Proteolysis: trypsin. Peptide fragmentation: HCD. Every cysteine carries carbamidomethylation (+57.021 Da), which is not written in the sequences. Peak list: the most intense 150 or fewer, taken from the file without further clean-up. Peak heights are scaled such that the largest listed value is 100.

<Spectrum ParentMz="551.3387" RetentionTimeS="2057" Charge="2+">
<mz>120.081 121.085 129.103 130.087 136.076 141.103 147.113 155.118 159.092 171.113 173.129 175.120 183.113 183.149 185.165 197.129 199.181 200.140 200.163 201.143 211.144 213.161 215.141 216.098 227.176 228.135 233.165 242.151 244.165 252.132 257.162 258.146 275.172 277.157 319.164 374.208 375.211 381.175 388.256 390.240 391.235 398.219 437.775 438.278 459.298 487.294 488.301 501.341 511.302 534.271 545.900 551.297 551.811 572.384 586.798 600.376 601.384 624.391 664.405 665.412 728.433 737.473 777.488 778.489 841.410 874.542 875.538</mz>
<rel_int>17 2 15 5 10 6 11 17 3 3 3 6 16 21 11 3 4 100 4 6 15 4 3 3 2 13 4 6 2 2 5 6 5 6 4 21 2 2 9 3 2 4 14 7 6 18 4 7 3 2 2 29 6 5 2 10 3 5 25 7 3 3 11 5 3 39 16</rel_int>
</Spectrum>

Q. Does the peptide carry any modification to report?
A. No.

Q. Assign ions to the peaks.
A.
129.103	y1-H2O+
130.087	y1-NH3+
136.076	Y immonium
147.113	y1+
183.149	int. IP-CO
199.181	int. IL-CO
200.140	a2+
201.143	a2+ isotope
211.144	int. IP
227.176	int. IL
228.135	b2+
242.151	int. LQ
257.162	y2-H2O+
258.146	y2-NH3+
275.172	y2+
277.157	int. LY
374.208	int. PLY
375.211	int. PLY isotope
388.256	y3+
390.240	int. LYI
437.775	y7++
438.278	y7++ isotope
487.294	int. IPLY
488.301	int. IPLY isotope
501.341	y4+
600.376	int. PLYIL
601.384	int. PLYIL isotope
664.405	y5+
665.412	y5+ isotope
728.433	int. PLYILQ
777.488	y6+
778.489	y6+ isotope
874.542	y7+
875.538	y7+ isotope

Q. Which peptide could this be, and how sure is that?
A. NIPLYILQK (secure)